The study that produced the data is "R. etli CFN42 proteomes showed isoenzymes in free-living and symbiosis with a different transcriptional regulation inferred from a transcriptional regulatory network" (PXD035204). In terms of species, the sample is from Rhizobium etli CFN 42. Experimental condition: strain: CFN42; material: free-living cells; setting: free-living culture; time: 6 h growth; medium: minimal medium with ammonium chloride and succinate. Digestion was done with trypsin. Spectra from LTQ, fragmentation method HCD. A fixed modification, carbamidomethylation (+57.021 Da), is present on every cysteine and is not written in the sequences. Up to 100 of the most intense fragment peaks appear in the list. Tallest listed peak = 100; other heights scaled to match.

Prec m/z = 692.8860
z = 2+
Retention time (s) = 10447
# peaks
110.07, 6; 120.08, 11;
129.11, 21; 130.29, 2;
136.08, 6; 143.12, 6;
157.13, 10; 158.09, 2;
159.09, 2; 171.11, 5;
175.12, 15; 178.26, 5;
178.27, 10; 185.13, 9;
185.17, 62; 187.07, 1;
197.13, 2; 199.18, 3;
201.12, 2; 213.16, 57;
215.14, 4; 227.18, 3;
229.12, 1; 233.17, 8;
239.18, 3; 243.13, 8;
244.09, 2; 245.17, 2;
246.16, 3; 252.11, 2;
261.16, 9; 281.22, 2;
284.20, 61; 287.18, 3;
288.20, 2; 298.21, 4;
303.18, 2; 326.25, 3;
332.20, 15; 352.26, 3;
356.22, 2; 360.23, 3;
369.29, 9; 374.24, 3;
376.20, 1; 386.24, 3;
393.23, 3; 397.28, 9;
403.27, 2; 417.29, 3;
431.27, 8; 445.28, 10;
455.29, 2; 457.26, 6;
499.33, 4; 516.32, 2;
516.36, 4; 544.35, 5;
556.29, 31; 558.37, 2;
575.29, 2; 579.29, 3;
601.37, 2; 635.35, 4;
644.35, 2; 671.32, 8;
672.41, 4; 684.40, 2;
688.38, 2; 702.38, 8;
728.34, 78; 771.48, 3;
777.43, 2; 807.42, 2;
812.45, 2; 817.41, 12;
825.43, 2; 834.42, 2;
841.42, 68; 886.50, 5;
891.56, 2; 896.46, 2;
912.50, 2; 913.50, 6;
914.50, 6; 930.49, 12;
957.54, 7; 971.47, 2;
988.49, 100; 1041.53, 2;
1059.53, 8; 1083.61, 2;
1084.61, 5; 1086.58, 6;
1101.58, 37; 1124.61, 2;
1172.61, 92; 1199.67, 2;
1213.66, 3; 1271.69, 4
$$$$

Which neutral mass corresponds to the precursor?
Take the m/z, subtract 1.00728, multiply what remains by 2, and you get 1383.757 Da.

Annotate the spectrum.
- y1 +R, 175.12
- y2 +A, 246.16
- y3 +F, 393.23
- y4 +Y, 556.29
- y5 +D, 671.32
- y6 +G, 728.34
- y7 +L, 841.42
- y8 +F, 988.49
- y9 +L, 1101.58
- y10 +A, 1172.61
- y11 +V, 1271.69
- b2 +LV, 213.16
- b3 +A, 284.20
- b4 +L, 397.28
- b5 +F, 544.35
- y1-NH3, 158.09
- y3-NH3, 376.20
- y8-NH3, 971.47
- a2, 185.17
- a4, 369.29
- a5, 516.36
- int VA-CO, 143.12
- int AL-CO, 157.13
- int VA, 171.11
- int AL, 185.13
- int LF-CO, 233.17
- int LF, 261.16
- int ALF, 332.20
- int LFL, 374.24
- int VALF, 431.27
- int ALFL, 445.28
- imm(F), 120.08
- imm(Y), 136.08

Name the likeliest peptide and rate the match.
LVALFLGDYFAR (99%)

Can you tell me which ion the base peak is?
You are looking at y8 at m/z 988.49, which corresponds to the last 8 residues (FLGDYFAR), charge 1+.

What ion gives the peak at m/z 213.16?
Ion: b2. m/z: 213.16. Corresponds to the first 2 residues (LV), charge 1+.

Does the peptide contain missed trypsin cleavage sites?
No.